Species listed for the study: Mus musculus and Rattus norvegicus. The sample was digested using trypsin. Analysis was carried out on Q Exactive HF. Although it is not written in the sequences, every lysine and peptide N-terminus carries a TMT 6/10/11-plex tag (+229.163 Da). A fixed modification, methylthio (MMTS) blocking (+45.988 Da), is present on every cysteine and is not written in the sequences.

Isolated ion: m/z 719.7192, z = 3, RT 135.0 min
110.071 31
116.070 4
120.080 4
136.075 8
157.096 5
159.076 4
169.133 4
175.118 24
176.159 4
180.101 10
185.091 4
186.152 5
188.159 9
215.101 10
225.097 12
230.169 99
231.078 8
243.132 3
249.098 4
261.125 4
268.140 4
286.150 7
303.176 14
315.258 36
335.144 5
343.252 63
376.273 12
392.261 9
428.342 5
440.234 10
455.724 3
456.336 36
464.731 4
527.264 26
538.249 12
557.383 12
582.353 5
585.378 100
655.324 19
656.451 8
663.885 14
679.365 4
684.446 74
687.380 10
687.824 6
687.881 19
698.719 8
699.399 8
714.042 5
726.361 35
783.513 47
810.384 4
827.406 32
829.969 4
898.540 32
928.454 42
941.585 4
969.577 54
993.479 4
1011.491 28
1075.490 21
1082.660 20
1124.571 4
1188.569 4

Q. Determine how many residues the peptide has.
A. The peptide has 17 residues.

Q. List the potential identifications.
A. IIEVVDAIM[Oxidation]TTAQSHQR (confidence 99%)

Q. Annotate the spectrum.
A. 175.118 -> y1 | 303.176 -> y2 | 440.234 -> y3 | 527.264 -> y4 | 655.324 -> y5 | 726.361 -> y6 | 827.406 -> y7 | 928.454 -> y8 | 464.731 -> y8^2 | 1075.490 -> y9 | 538.249 -> y9^2 | 1188.569 -> y10 | 687.824 -> y12^2 | 343.252 -> b1 | 456.336 -> b2 | 585.378 -> b3 | 684.446 -> b4 | 783.513 -> b5 | 898.540 -> b6 | 969.577 -> b7 | 1082.660 -> b8 | 286.150 -> y2-NH3 | 810.384 -> y7-NH3 | 455.724 -> y8-H2O^2 | 1011.491 -> y9-CH4SO | 1124.571 -> y10-CH4SO | 315.258 -> a1 | 428.342 -> a2 | 557.383 -> a3 | 656.451 -> a4 | 941.585 -> a7 | 714.042 -> precursor-NH3^3 | 215.101 -> internal VD | 225.097 -> internal SH | 243.132 -> internal IE | 261.125 -> internal IM[Oxidation] | 110.071 -> immonium H | 230.169 -> whole tag

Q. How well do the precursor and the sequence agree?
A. m/z calculated: 719.7227. Resulting error: -4.9 ppm.

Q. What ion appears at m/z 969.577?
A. The peak at m/z 969.577 is the ion b7, which here means the first 7 residues (IIEVVDA), charge 1+.

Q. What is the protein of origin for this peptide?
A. ATP-dependent 6-phosphofructokinase, platelet type (Pfkp, Q9WUA3, Mus musculus), residues 193 to 209 (shared; other genes: 1).

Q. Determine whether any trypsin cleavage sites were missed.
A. None were missed.